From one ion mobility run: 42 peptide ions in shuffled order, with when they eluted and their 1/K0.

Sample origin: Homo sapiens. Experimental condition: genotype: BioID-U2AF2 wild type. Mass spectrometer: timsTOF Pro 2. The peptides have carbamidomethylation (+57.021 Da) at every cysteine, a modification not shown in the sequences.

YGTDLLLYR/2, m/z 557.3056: 67.3 min, 1/K0 0.909
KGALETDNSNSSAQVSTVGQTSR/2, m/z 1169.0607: 36.2 min, 1/K0 1.259
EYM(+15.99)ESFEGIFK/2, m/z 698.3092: 71.6 min, 1/K0 0.964
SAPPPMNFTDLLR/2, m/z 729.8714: 85.3 min, 1/K0 1.005
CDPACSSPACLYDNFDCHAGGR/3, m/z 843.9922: 61.0 min, 1/K0 0.976
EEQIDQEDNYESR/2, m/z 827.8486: 36.3 min, 1/K0 1.062
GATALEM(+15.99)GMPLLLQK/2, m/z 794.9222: 78.7 min, 1/K0 1.055
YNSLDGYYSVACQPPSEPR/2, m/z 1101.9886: 63.3 min, 1/K0 1.204
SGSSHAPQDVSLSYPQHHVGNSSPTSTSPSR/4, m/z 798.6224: 39.6 min, 1/K0 0.988
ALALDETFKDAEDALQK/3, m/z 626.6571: 80.1 min, 1/K0 0.916
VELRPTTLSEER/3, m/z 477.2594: 44.5 min, 1/K0 0.818
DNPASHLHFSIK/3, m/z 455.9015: 54.7 min, 1/K0 0.769
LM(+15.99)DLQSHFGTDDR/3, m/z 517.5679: 45.2 min, 1/K0 0.826
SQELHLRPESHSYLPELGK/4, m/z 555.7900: 55.8 min, 1/K0 0.911
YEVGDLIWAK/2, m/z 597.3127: 76.0 min, 1/K0 0.938
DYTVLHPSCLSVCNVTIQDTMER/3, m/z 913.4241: 79.4 min, 1/K0 1.025
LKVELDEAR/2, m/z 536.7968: 41.6 min, 1/K0 0.916
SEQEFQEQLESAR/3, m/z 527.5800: 42.0 min, 1/K0 0.855
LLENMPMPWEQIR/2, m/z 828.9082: 88.4 min, 1/K0 1.059
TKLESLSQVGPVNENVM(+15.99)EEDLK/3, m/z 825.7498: 61.8 min, 1/K0 0.998
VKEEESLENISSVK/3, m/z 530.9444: 46.3 min, 1/K0 0.845
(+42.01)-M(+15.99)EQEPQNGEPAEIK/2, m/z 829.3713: 45.8 min, 1/K0 1.072
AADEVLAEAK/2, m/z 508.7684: 40.4 min, 1/K0 0.876
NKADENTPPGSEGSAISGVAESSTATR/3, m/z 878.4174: 47.9 min, 1/K0 0.980
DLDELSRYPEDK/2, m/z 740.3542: 52.7 min, 1/K0 1.038
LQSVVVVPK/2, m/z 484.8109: 52.5 min, 1/K0 0.840
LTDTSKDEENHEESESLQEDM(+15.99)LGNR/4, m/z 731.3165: 40.4 min, 1/K0 0.988
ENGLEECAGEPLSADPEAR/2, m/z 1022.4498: 58.0 min, 1/K0 1.162
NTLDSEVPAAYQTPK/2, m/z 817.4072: 55.8 min, 1/K0 1.059
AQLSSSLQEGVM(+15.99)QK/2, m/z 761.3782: 44.6 min, 1/K0 1.067
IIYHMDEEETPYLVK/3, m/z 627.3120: 63.4 min, 1/K0 0.920
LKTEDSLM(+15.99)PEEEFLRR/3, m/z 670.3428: 58.6 min, 1/K0 0.947
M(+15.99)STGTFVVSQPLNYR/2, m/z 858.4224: 64.4 min, 1/K0 1.095
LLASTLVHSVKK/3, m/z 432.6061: 42.9 min, 1/K0 0.803
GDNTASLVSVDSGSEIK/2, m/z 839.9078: 57.9 min, 1/K0 1.094
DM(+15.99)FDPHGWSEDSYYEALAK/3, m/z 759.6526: 75.9 min, 1/K0 0.919
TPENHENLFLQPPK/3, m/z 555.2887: 54.3 min, 1/K0 0.879
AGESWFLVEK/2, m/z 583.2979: 69.1 min, 1/K0 0.917
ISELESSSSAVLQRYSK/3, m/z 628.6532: 70.4 min, 1/K0 0.887
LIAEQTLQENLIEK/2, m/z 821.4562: 69.0 min, 1/K0 1.099
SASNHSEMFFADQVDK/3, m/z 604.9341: 55.1 min, 1/K0 0.849
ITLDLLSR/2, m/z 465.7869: 71.0 min, 1/K0 0.856